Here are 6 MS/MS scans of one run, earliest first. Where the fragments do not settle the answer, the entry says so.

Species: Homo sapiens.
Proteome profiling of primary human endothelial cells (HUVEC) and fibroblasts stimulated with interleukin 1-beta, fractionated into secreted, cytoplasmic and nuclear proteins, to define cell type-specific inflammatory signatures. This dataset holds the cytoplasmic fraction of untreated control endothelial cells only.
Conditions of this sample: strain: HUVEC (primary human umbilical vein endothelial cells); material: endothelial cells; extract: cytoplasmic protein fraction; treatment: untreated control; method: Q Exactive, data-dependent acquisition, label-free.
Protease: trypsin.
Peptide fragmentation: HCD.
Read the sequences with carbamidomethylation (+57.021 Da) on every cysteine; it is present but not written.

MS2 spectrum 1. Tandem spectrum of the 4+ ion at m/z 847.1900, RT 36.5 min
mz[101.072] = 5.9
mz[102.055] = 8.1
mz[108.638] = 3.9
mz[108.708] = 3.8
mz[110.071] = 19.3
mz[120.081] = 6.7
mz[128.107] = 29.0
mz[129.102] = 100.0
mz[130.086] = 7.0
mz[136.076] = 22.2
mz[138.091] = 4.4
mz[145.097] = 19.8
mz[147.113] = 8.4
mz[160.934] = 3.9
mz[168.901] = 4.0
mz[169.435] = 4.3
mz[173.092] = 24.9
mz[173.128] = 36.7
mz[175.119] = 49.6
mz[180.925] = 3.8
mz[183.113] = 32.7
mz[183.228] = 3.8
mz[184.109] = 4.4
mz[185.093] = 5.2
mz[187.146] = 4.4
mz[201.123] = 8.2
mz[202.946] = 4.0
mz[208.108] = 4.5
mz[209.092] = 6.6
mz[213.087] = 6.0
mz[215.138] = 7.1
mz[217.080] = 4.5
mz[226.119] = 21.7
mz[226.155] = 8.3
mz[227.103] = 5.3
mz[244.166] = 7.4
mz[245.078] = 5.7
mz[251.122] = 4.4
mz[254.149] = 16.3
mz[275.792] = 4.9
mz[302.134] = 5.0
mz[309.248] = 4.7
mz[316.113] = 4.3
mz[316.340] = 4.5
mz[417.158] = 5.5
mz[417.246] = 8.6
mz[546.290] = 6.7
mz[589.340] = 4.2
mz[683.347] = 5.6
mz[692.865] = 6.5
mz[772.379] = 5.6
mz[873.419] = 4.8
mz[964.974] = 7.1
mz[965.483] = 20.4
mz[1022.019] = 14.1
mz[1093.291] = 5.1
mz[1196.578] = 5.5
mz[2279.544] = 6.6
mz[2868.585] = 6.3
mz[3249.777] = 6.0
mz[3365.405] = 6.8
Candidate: VTAEDKGTGNKNKITITN[Deamidated]DQNRLTPEEIER, 65%; VTAEDKGTGNKNKITITNDQNRLTPEEIER picked at isotope +1, 15%
Interpreted peaks (top candidate):
175.12,y1
173.13,a2
183.11,b2-H2O
965.48,y16++
254.15,b3-H2O
1022.02,y17++
417.25,y3
201.12,b2
102.06,imm(E)
244.17,a3
546.29,y4
692.87,y11++
101.07,imm(Q)
683.35,b7-H2O
772.38,y6
417.16,internal TAED
302.13,internal TAE
873.42,y7
316.11,internal AED

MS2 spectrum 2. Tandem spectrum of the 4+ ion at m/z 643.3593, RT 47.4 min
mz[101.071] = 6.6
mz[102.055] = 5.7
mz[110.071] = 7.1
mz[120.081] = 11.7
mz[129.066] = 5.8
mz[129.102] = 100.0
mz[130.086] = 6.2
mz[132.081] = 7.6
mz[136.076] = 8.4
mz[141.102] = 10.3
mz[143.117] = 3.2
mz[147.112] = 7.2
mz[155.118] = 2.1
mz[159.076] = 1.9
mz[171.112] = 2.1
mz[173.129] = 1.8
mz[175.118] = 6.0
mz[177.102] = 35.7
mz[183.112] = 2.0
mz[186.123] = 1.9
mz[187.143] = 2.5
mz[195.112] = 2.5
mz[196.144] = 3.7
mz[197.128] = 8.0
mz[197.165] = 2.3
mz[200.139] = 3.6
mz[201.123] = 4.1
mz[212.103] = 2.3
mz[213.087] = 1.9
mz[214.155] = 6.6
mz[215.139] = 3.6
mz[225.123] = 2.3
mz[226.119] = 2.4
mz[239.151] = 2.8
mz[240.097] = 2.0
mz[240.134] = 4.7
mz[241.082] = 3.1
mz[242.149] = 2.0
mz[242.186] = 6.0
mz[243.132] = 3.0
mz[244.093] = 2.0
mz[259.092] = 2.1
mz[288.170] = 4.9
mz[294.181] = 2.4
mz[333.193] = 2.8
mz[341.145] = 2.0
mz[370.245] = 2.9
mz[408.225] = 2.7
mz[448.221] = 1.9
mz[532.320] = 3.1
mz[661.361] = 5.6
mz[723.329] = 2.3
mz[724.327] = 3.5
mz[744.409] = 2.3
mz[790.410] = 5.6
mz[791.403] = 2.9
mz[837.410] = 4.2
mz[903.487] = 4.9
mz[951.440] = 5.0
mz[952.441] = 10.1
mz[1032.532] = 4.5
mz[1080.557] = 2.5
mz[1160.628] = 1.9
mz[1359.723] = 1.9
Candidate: LKQIEEQTIKAQKELEEQTRK, 90%
Elemental formula: C110H192N32O38 | Precursor error: +0.2 ppm | Bond coverage: 11 of 20 | Taxon: Homo sapiens | Order not shown by the fragments: L1-K2, I4-I9, A11-Q12, Q18-R20
Interpreted peaks:
129.10,y1-H2O
147.11,y1
101.07,imm(Q)
130.09,y1-NH3
242.19,b2
102.06,imm(E)
790.41,y6
661.36,y5
903.49,y7
1032.53,y8
532.32,y4
370.25,b3
744.41,y12++
1160.63,y9
1359.72,y11

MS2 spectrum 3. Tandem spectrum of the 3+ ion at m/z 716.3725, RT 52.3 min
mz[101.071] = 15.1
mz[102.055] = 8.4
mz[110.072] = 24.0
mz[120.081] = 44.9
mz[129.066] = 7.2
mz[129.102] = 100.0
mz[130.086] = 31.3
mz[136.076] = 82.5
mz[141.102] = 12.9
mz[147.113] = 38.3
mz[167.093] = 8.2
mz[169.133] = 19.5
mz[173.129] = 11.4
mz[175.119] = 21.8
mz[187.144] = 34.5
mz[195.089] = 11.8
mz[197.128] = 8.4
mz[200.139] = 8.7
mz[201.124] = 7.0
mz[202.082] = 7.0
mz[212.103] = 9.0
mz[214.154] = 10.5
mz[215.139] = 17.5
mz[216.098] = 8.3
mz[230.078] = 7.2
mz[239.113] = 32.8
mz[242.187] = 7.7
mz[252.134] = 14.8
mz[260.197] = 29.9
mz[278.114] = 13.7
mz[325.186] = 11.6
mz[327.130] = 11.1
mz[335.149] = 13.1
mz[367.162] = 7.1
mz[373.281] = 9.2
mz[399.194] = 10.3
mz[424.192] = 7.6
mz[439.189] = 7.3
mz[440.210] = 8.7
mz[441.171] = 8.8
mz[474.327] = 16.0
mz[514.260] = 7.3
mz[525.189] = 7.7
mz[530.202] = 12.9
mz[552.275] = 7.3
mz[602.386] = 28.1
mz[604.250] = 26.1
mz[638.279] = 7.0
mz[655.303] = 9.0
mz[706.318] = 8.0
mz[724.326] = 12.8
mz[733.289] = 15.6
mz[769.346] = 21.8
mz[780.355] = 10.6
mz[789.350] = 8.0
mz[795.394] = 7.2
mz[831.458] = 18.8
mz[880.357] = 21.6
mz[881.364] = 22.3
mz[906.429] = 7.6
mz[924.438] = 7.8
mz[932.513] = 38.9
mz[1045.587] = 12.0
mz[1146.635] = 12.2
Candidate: [Carbamyl]-MLVDDIGDVTITNDGATILK, 90%
Elemental formula: C91H155N23O34S | Precursor error: +6.0 ppm | Bond coverage: 9 of 19 | Taxon: Homo sapiens | Order not shown by the fragments: M1-V9, N13-D14, G15-A16
Interpreted peaks:
129.10,y1-H2O
932.51,y9
147.11,y1
187.14,y3++
130.09,y1-NH3
260.20,y2
602.39,y6
831.46,y8
474.33,y4
1146.64,y11
1045.59,y10
373.28,y3
242.19,y2-H2O

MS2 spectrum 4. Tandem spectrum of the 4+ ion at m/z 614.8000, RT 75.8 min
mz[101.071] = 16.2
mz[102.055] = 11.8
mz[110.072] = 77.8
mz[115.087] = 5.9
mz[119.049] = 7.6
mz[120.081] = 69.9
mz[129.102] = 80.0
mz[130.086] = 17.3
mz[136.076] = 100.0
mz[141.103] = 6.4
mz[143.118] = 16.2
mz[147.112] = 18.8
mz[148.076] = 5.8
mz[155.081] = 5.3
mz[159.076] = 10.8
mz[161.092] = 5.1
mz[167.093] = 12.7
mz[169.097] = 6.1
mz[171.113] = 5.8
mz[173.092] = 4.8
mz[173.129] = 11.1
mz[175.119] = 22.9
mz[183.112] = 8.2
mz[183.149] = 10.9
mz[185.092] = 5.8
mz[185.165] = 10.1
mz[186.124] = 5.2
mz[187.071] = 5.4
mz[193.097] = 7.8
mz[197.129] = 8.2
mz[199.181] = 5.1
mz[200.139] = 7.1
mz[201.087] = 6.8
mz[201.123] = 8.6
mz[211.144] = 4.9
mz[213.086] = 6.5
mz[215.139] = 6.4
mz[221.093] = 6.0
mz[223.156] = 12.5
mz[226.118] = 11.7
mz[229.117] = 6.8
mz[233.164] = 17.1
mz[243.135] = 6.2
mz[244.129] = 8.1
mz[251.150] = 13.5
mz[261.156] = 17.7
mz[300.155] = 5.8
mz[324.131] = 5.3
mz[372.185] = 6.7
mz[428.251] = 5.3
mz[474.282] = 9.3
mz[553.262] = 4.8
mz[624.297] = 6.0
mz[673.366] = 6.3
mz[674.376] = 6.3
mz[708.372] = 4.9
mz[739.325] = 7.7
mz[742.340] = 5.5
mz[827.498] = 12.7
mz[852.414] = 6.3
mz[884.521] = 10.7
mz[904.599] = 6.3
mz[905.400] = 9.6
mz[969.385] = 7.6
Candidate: RGIFFSHRDM[Oxidation]NQVLDAYENK, 90%
Elemental formula: C107H162N32O33S | Precursor error: +0.3 ppm | Bond coverage: 7 of 19 | Taxon: Homo sapiens | Order not shown by the fragments: R1-F4, F5-V13, Y17-E18
Interpreted peaks:
136.08,imm(Y)
129.10,y1-H2O
110.07,imm(H)
120.08,imm(F)
147.11,y1
261.16,y2
130.09,y1-NH3
143.12,internal GI-CO
101.07,imm(Q)
102.06,imm(E)
159.08,internal DA-CO
474.28,b4
201.12,internal LD-CO
244.13,y2-NH3
739.33,y6
229.12,internal LD
372.19,y3-H2O
852.41,y7
624.30,y5
171.11,internal GI
300.16,internal LDA
187.07,internal DA
553.26,y4

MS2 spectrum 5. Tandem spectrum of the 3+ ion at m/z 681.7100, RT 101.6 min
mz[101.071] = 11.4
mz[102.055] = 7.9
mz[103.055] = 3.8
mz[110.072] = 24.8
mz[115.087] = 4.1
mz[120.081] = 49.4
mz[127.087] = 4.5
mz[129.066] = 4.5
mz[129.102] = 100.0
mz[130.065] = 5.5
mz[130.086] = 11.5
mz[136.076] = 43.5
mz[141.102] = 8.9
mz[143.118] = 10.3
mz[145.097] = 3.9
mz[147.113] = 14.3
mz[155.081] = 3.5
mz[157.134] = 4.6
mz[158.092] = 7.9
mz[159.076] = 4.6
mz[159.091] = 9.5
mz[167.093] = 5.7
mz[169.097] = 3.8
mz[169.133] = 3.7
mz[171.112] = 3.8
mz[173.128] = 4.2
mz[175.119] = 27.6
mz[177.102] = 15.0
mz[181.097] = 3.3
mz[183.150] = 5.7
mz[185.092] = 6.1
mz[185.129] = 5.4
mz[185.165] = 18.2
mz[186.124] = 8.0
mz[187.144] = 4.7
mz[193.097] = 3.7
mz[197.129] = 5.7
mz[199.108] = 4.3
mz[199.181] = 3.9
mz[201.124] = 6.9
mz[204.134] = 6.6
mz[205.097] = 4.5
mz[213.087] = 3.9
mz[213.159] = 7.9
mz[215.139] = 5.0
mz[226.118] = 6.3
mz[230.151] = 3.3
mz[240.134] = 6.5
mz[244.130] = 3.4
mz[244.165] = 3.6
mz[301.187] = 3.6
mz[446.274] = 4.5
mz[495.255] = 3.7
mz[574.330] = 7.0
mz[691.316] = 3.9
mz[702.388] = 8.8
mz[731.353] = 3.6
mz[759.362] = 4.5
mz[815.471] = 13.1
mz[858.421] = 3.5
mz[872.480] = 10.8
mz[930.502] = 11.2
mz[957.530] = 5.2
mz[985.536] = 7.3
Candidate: KTERDELLKDLQQSIAR, 99%
Elemental formula: C86H151N27O30 | Precursor error: -1.9 ppm | Bond coverage: 9 of 16 | Taxon: Homo sapiens | Order not shown by the fragments: K1-T2, E3-E6, S14-A16
Interpreted peaks:
175.12,y1
815.47,y7
101.07,imm(Q)
930.50,y8
702.39,y6
102.06,imm(E)
158.09,y1-NH3
985.54,b8
574.33,y5
957.53,a8
446.27,y4
759.36,b6
230.15,b2

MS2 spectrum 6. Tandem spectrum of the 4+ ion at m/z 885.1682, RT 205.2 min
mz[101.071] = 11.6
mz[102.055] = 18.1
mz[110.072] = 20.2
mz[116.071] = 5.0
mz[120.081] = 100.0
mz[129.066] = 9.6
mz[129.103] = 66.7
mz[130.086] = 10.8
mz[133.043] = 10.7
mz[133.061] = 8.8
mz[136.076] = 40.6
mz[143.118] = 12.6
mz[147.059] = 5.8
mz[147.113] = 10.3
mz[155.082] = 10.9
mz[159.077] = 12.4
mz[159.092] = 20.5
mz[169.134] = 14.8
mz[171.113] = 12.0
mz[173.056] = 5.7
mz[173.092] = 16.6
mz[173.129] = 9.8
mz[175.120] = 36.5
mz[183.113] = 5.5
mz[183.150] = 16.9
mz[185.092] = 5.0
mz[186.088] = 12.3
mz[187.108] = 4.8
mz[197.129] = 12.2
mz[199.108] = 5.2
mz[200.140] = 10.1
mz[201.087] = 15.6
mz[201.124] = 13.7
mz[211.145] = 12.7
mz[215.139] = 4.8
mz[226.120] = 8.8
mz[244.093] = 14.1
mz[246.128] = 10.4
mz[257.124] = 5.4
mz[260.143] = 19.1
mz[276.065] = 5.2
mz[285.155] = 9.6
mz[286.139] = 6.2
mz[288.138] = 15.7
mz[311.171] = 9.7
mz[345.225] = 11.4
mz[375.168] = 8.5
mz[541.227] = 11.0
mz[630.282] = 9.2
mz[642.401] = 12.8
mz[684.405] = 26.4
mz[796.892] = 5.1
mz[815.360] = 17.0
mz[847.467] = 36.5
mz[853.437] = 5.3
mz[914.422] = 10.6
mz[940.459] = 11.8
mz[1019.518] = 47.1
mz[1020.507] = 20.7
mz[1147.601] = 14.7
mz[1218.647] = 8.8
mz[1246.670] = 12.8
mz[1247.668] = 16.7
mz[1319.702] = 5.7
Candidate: [Carbamyl]-AEGSDVANAVLDGADCIMLSGETAKGDYPLEAVR, 90%
Elemental formula: C147H237N41O56S2 | Precursor error: +1.1 ppm | Bond coverage: 11 of 33 | Taxon: Homo sapiens | Order not shown by the fragments: A1-E2, G3-M18, S20-E22, G26-D27, P29-E31, A32-V33
Interpreted peaks:
1019.52,y9
136.08,imm(Y)
847.47,y7
175.12,y1
684.41,y6
102.06,imm(E)
1147.60,y10
244.09,b2
345.23,y3
133.04,imm(C(cam))
285.16,internal VAN
1218.65,y11
286.14,internal DVA
1319.70,y12
257.12,internal ANA
853.44,y16++
796.89,y15++